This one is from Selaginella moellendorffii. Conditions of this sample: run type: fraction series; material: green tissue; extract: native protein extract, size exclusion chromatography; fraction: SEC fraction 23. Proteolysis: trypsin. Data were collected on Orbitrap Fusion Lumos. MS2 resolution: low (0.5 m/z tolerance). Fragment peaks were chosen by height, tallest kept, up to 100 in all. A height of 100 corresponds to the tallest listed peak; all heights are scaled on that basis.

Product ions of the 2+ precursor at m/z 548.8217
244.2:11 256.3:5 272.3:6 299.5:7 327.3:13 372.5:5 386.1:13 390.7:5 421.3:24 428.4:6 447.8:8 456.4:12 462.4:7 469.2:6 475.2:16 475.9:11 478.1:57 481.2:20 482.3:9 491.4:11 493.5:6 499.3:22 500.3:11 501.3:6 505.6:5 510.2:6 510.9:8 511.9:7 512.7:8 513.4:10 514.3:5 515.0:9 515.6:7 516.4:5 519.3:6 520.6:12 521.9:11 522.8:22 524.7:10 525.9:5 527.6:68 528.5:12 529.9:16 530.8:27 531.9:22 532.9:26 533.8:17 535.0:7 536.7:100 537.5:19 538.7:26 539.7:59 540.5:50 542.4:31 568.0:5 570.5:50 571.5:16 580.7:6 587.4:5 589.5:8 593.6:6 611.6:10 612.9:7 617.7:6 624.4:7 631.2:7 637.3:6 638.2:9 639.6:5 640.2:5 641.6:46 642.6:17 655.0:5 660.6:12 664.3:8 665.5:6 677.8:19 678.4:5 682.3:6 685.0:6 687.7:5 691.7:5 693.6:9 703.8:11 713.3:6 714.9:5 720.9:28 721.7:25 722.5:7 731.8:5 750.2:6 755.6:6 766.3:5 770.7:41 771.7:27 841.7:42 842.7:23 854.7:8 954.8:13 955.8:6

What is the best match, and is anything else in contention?
1) AALAEAPTKPK (secure)

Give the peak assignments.
244.2  y2
256.3  b3
327.3  b4
372.5  y3
428.4  a5
456.4  b5
478.1  y9^2
539.7  precursor-H2O^2
570.5  y5
571.5  y5 13C
624.4  b7
641.6  y6
642.6  y6 13C
770.7  y7
841.7  y8
842.7  y8 13C
954.8  y9
955.8  y9 13C

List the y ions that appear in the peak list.
y2, y3, y5, y6, y7, y8 and y9.

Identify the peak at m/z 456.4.
mz=456.4; ion=b5; description=the first 5 residues (AALAE), charge 1+